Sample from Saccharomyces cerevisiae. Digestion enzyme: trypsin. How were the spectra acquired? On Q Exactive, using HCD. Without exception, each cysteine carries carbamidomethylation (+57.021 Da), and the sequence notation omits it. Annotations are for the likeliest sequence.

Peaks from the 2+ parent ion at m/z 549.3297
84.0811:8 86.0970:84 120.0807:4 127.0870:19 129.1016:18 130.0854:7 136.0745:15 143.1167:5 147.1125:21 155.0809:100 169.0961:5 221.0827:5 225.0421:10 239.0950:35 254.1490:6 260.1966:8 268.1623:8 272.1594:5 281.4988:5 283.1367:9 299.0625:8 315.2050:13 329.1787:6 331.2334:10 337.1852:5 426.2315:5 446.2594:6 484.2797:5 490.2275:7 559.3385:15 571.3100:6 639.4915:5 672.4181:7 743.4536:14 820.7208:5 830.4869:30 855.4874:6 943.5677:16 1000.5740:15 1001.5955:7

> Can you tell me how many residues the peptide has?
11 residues long.

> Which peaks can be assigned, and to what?
147.1125 = y1+ +K | 260.1966 = y2+ +L | 331.2334 = y3+ +A | 446.2594 = y4+ +D | 559.3385 = y5+ +I | 672.4181 = y6+ +I | 743.4536 = y7+ +A | 830.4869 = y8+ +S | 943.5677 = y9+ +L | 155.0809 = b2+ +PG | 268.1623 = b3+ +L | 426.2315 = b5+ +SA | 129.1016 = y1-H2O+ | 130.0854 = y1-NH3+ | 337.1852 = b4-H2O+ | 127.0870 = a2+ | 254.1490 = LSA-H2O internal | 272.1594 = LSA internal | 329.1787 = GLSA internal | 84.0811 = imm(K-NH3) | 86.0970 = imm(L/I)

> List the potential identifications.
PGLSAIIDALK
ID confidence: 99%
Could also be: nothing close